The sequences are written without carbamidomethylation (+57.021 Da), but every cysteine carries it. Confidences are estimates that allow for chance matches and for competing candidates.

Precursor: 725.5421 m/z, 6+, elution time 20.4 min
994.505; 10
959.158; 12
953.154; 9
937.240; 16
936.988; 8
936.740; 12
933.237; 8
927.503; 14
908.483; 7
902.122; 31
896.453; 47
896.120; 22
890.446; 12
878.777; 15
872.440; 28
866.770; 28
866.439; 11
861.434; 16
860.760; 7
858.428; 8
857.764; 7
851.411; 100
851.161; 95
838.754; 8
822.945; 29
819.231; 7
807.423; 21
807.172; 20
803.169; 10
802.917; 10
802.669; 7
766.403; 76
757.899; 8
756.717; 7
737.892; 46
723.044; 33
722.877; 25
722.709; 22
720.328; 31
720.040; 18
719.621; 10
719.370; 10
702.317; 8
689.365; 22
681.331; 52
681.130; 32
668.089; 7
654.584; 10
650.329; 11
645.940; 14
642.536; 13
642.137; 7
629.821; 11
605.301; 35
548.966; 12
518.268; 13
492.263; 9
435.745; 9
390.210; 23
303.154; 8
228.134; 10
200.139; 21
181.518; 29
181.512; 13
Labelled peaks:
390.21	y3 +TNR
518.27	y4 +Q
605.30	y5 +S
303.15	y5++
720.33	y6 +D
689.37	y12++
737.89	y13++ +P
492.26	y13+++
766.40	y14++ +G
822.95	y15++ +L
548.97	y15+++
994.51	b17++
902.12	b24+++
702.32	y6-H2O
722.71	prec-NH3^6
722.88	prec-NH3^6 isotope
723.04	prec-NH3^6 2nd isotope
Interpretation: QELLEDKIHRGEMLSAHPQAFTTALGPPRPPPLDSQTNR [90%]
Modifications: none
Formula: C189H303N57O59S
Calculated mass: 4347.2182 Da
Precursor error: -2.1 ppm
Matched intensity: 34%
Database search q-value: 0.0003
Protein match: Spermatogenesis-associated protein 17 (CHLRE_11g482300v5, A0A2K3D8V0)
Location: 338-376
Precursor neutral mass: 4347.209 Da

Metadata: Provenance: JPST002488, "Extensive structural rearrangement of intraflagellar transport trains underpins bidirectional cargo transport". The material is from Chlamydomonas reinhardtii. Conditions of this sample: strain: CC-4422 (dhc1b-3, mt+); genotype: dhc1b-3 temperature-sensitive dynein-2 heavy chain mutant; material: cilia; treatment: 34 °C for 10 hours, in situ DSSO cross-linking; medium: Tris-acetate-phosphate (TAP); extract: DSSO cross-linked peptides, size exclusion chromatography fraction; fraction: SEC B2. Digestion: trypsin. MS used: Orbitrap Eclipse.